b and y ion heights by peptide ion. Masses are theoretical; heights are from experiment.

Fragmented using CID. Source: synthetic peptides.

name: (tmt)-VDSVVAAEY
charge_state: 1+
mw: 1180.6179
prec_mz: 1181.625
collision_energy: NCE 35
mz_array: [444.266, 531.298, 630.366, 729.434, 800.472, 853.394, 871.509, 1000.551]
intensity_array: [21.0, 15.0, 34.0, 53.0, 63.0, 1.0, 62.0, 100.0]
assignment: ["b2", "b3", "b4", "b5", "b6", "y8", "b7", "b8"]

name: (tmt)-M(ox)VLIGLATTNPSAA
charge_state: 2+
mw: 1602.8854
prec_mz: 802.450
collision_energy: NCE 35
mz_array: [248.124, 345.177, 459.220, 476.274, 560.267, 589.358, 661.315, 702.442, 732.352, 759.464, 845.436, 872.548, 902.458, 943.585, 1015.542, 1044.632, 1128.626, 1145.680, 1227.694, 1259.723, 1356.776]
intensity_array: [2.5, 42.5, 30.0, 5.0, 7.5, 20.0, 40.0, 70.0, 37.5, 20.0, 7.5, 60.0, 27.5, 52.5, 22.5, 17.5, 17.5, 52.5, 2.5, 100.0, 2.5]
assignment: ["y3", "y4", "y5", "b2", "y6", "b3", "y7", "b4", "y8", "b5", "y9", "b6", "y10", "b7", "y11", "b8", "y12", "b9", "y13", "b10", "b11"]

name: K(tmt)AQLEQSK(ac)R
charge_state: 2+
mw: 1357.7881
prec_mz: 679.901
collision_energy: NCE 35
mz_array: [335.726, 345.224, 400.247, 401.725, 429.302, 432.257, 464.277, 465.754, 501.272, 507.793, 557.361, 560.315, 592.845, 689.358, 799.488, 802.442, 927.546, 930.500, 1001.537, 1014.578, 1184.684]
intensity_array: [4.0, 23.0, 22.0, 40.0, 31.0, 17.0, 7.0, 5.0, 5.0, 22.0, 33.0, 72.0, 14.0, 12.0, 100.0, 19.0, 47.0, 15.0, 17.0, 26.0, 46.0]
assignment: ["b4++", "y2", "b5++", "y6++", "b2", "y3", "b6++", "y7++", "y8++", "b7++", "b3", "y4", "b8++", "y5", "b5", "y6", "b6", "y7", "y8", "b7", "b8"]

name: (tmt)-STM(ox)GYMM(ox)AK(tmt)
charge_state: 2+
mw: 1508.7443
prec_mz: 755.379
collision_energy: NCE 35
mz_array: [317.202, 376.276, 418.250, 447.313, 473.240, 546.758, 565.285, 594.348, 597.282, 622.307, 785.370, 888.452, 916.411, 945.474, 1063.446, 1092.509, 1134.483, 1193.557]
intensity_array: [51.6, 100.0, 59.4, 81.2, 18.8, 7.8, 59.4, 50.0, 12.5, 39.1, 65.6, 25.0, 68.8, 85.9, 32.8, 26.6, 46.9, 39.1]
assignment: ["b1", "y1", "b2", "y2", "y6++", "y7++", "b3", "y3", "y8++", "b4", "b5", "y5", "b6", "y6", "b7", "y7", "b8", "y8"]